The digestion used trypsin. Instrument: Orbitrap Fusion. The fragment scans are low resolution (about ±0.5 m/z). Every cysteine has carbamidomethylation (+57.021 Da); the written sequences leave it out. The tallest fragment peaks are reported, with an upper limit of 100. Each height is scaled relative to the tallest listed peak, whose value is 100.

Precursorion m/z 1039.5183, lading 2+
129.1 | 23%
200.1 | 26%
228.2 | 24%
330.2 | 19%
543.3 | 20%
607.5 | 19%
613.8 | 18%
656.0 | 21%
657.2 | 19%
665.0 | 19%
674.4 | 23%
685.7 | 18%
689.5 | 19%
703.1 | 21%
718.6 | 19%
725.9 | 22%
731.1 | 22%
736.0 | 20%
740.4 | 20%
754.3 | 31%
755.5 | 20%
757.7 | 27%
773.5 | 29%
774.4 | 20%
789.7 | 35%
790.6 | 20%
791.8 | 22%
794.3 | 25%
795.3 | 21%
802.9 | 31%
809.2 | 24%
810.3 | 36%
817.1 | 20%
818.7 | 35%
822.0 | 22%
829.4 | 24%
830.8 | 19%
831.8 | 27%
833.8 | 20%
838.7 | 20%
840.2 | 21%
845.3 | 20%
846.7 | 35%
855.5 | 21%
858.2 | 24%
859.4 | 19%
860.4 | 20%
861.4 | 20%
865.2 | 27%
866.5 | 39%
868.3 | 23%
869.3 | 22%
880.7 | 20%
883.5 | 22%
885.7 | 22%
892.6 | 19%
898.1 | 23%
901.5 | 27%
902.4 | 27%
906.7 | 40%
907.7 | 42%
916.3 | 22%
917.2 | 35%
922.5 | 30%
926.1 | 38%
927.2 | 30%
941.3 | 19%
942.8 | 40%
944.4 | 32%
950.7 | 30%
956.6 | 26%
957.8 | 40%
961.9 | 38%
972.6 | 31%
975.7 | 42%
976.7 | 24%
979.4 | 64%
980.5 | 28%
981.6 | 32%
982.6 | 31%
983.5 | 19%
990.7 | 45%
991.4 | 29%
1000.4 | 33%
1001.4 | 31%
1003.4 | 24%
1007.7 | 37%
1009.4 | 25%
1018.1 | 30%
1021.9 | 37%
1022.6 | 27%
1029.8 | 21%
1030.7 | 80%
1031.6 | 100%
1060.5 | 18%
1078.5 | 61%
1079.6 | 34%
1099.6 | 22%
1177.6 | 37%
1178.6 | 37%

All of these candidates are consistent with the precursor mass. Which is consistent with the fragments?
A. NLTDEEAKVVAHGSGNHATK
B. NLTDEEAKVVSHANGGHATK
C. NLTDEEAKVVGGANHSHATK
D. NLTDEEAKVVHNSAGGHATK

(C)

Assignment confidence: 0.99
Fragment matches: y5 543.3, y7 +NH 794.3, y9 +GA 922.5, y10 +G 979.4, y11 +V 1078.5, y12 +V 1177.6, y18++ 926.1, b2 +NL 228.2, b7 773.5, b8 +K 901.5, b9 +V 1000.4, b10 +V 1099.6, y1-H2O 129.1, y11-H2O 1060.5, b8-H2O 883.5, a2 200.1, a6 674.4, precursor-H2O++ 1030.7, y10 iso1 980.5, y11 iso1 1079.6